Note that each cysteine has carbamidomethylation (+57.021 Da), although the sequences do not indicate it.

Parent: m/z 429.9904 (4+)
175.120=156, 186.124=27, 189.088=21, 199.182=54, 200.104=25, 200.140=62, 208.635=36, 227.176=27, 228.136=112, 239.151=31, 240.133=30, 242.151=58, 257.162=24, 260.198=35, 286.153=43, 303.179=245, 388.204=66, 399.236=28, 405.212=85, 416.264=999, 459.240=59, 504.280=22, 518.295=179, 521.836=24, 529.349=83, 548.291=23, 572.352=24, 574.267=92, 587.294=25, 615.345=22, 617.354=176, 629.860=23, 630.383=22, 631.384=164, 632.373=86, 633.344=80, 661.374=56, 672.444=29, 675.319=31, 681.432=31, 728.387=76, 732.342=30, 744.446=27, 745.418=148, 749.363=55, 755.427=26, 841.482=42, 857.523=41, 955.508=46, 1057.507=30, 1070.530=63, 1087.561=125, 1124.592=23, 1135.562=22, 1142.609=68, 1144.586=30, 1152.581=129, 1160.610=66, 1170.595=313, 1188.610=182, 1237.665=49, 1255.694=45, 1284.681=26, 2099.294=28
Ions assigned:
| m/z | ion |
|---|---|
| 416.264 | y(3) |
| 1170.595 | b(11)-18 |
| 303.179 | y(2) |
| 1188.610 | b(11) |
| 175.120 | y(1) |
| 1087.561 | b(10) |
| 228.136 | internal LN |
| 574.267 | b(5) |
| 529.349 | y(4) |
| 388.204 | b(3) |
| 1160.610 | a(11) |
| 1070.530 | b(10)-17 |
| 200.140 | internal LN-28 |
| 459.240 | b(4) |
| 242.151 | internal LQ |
| 199.182 | internal LL-28 |
| 955.508 | b(9)-18 |
| 286.153 | y(2)-17 |
| 857.523 | y(7) |
| 208.635 | y(3)(2+) |
| 675.319 | b(6) |
| 239.151 | b(2)-18 |
| 732.342 | b(7) |
| 240.133 | b(2)-17 |
| 399.236 | y(3)-17 |
| 227.176 | internal LL |
| 186.124 | internal GK |
| 744.446 | y(6) |
| 1284.681 | b(12)-17 |
| 257.162 | b(2) |
| 572.352 | y(10)(2+) |
| 629.860 | y(11)(2+) |
Assignment: KQMADTGKLNTLLQR (confidence 99%)
Molecular formula: C72H129N23O23S; Calculated mass: 1715.9352 Da; Mass error: -1.6 ppm; Explained intensity: 63%; Cleavages seen: 13 of 14; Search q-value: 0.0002; Protein match: Heterogeneous nuclear ribonucleoprotein U (HNRNPU, Q00839); Species: Homo sapiens; Measured neutral mass: 1715.932 Da; Order not shown by the fragments: K1-Q2

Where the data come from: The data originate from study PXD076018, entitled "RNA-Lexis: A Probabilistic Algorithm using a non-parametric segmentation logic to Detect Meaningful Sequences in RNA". The sample was prepared from Homo sapiens. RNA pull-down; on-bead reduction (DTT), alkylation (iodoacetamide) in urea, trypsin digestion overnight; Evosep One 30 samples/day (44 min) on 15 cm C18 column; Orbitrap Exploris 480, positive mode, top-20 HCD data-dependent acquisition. The digesting enzyme was trypsin. Instrument used: Orbitrap Exploris 480. Fragment m/z values are singly charged equivalents where a charge could be assigned, and as recorded otherwise.